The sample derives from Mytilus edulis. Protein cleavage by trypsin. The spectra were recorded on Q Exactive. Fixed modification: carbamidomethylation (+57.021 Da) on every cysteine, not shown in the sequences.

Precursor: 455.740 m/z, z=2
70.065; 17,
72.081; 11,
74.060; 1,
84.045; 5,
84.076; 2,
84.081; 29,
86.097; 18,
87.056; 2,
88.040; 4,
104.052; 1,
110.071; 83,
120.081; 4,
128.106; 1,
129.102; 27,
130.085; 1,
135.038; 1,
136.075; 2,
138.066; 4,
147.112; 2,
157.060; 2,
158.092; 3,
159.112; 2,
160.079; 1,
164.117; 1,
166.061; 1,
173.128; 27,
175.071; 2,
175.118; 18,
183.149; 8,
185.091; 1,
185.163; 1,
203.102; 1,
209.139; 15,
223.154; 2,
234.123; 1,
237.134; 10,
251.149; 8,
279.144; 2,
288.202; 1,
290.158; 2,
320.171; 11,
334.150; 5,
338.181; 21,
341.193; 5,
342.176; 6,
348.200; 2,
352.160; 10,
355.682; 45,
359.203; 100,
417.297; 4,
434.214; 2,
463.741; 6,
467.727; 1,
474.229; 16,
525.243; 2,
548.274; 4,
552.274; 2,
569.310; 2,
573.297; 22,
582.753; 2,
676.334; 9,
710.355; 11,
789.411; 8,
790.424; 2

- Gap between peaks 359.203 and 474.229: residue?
  It works out to 115.026, which fits aspartate (D) (residue mass 115.027).

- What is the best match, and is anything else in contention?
  SLHVDPSR, 99%

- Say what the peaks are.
  y(3) = 359.203, immonium H = 110.071, y(6)++ = 355.682, a(2) = 173.128, y(5) = 573.297, b(3) = 338.181, immonium L/I = 86.097, y(1) = 175.118, immonium P = 70.065, y(4) = 474.229, int(HV-CO) = 209.139, y(6) = 710.355, immonium V = 72.081, b(3)-H2O = 320.171, int(HVD) = 352.160, int(HV) = 237.134, int(LH) = 251.149, y(3)-NH3 = 342.176, y(3)-H2O = 341.193, immonium D = 88.040, y(1)-NH3 = 158.092, int(LH-CO) = 223.154, b(5) = 552.274, int(PS) = 185.091

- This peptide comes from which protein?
  Alpha/beta hydrolase fold-3 domain-containing protein (MEDL_12315, A0A8S3QRD0), residues 216 to 223.

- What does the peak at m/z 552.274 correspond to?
  m/z 552.274 = b(5); the first 5 residues (SLHVD), charge 1+.